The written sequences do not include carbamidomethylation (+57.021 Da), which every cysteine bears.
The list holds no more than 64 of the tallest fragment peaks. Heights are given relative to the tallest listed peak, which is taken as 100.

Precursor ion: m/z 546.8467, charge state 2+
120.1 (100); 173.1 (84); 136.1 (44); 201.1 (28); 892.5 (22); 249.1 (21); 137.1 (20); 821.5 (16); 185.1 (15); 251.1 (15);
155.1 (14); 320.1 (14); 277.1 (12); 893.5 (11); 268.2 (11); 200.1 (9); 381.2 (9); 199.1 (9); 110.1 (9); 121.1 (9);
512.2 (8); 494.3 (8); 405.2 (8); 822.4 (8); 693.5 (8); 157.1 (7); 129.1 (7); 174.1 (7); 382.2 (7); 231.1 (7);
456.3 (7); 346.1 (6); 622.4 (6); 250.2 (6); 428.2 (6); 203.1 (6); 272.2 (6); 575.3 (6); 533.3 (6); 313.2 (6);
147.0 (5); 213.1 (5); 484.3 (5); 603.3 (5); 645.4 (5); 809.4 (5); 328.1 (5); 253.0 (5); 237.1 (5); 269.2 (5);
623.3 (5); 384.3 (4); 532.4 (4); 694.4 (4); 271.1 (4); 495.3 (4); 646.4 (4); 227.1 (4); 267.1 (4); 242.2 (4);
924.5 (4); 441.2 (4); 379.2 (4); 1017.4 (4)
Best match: SLAGAAQILLK[Label:13C(6)15N(2)]
How sure: 0.99
Chemical formula: C43[13C]6H89N11[15N]2O14; Calculated monoisotopic mass: 1091.6794 Da; Error: -0.5 ppm; Matched intensity: 34%; Observed mass: 1091.679 Da
Annotated peaks:
120.1 (100) [n/a]; 173.1 (84) [a2]; 136.1 (44) [n/a]; 201.1 (28) [b2]; 892.5 (22) [y9]; 249.1 (21) [n/a]; 137.1 (20) [n/a]; 821.5 (16) [y8]; 185.1 (15) [n/a]; 251.1 (15) [y2-17];
155.1 (14) [y1]; 320.1 (14) [n/a]; 277.1 (12) [n/a]; 893.5 (11) [y9 iso1]; 268.2 (11) [y2]; 200.1 (9) [n/a]; 381.2 (9) [y3]; 199.1 (9) [n/a]; 110.1 (9) [n/a]; 121.1 (9) [n/a];
512.2 (8) [n/a]; 494.3 (8) [y4]; 405.2 (8) [n/a]; 822.4 (8) [y8 iso1]; 693.5 (8) [y6]; 157.1 (7) [n/a]; 129.1 (7) [n/a]; 174.1 (7) [n/a]; 382.2 (7) [n/a]; 231.1 (7) [n/a];
456.3 (7) [n/a]; 346.1 (6) [n/a]; 622.4 (6) [y5]; 250.2 (6) [n/a]; 428.2 (6) [n/a]; 203.1 (6) [n/a]; 272.2 (6) [b3]; 575.3 (6) [n/a]; 533.3 (6) [n/a]; 313.2 (6) [n/a];
147.0 (5) [n/a]; 213.1 (5) [n/a]; 484.3 (5) [n/a]; 603.3 (5) [n/a]; 645.4 (5) [n/a]; 809.4 (5) [n/a]; 328.1 (5) [n/a]; 253.0 (5) [n/a]; 237.1 (5) [n/a]; 269.2 (5) [n/a];
623.3 (5) [n/a]; 384.3 (4) [n/a]; 532.4 (4) [n/a]; 694.4 (4) [n/a]; 271.1 (4) [n/a]; 495.3 (4) [n/a]; 646.4 (4) [n/a]; 227.1 (4) [n/a]; 267.1 (4) [n/a]; 242.2 (4) [n/a];
924.5 (4) [n/a]; 441.2 (4) [n/a]; 379.2 (4) [n/a]; 1017.4 (4) [n/a]

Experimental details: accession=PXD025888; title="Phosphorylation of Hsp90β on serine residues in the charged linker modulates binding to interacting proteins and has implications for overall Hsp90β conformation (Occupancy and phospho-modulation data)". The origin of the sample is Homo sapiens. The mass spectrometer was Orbitrap Fusion. Fragments were measured at unit resolution, so match them within 0.5 m/z.